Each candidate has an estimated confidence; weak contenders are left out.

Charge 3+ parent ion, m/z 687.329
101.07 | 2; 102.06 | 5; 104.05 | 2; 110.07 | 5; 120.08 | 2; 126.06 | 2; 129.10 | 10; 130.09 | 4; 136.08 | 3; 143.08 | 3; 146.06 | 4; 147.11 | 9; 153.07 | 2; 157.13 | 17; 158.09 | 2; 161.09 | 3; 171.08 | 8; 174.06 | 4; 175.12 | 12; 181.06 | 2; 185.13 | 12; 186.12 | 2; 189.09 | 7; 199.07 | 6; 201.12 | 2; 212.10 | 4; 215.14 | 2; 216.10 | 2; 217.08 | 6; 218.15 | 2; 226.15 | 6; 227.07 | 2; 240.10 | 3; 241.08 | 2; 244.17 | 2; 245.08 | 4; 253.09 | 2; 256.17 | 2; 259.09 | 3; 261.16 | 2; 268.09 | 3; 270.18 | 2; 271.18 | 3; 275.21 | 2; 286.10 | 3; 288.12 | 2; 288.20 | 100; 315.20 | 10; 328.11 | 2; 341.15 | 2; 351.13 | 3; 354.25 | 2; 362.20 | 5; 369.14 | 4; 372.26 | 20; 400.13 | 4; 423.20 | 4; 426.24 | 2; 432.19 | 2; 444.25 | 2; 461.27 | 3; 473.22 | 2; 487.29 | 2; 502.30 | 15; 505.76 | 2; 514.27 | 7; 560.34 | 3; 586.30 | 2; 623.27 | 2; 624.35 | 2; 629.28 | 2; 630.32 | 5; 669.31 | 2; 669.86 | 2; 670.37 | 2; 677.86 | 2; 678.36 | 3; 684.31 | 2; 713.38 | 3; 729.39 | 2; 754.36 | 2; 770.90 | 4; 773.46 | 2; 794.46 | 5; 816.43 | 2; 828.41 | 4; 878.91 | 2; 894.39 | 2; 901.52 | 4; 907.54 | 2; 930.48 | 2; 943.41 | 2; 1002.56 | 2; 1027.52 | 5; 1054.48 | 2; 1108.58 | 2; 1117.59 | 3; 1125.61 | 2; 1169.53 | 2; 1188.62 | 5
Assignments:
  147.11 y1 +K
  275.21 y2 +K
  372.26 y3 +P
  487.29 y4 +D
  624.35 y5 +H
  794.46 y7 +GL
  907.54 y8 +I
  1125.61 y9 +W(+31.99)
  669.86 y11²⁺ +NV
  713.38 y12²⁺ +S
  770.90 y13²⁺ +D
  828.41 y14²⁺ +D
  217.08 b2 +ES
  129.10 y1-H2O
  130.09 y1-NH3
  354.25 y3-H2O
  1108.58 y9-NH3
  199.07 b2-H2O
  286.10 b3-H2O
  102.06 a1
  189.09 a2
  423.20 int(GLHD)
  110.07 Imm-H
  670.37 y11²⁺ isotope
Peptide: ESSTDDSNVW(+31.99)IGLHDPKK, probable
Modified residues: dioxidation on W10
Formula: C87H134N24O34
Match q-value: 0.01

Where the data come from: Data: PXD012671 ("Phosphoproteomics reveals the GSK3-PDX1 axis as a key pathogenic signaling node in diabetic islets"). The study's record names Homo sapiens and Mus musculus. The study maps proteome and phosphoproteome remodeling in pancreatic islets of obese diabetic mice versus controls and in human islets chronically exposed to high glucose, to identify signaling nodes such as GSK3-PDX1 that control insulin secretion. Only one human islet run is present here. Proteins were proteolysed with trypsin. Instrument: Q Exactive, HCD.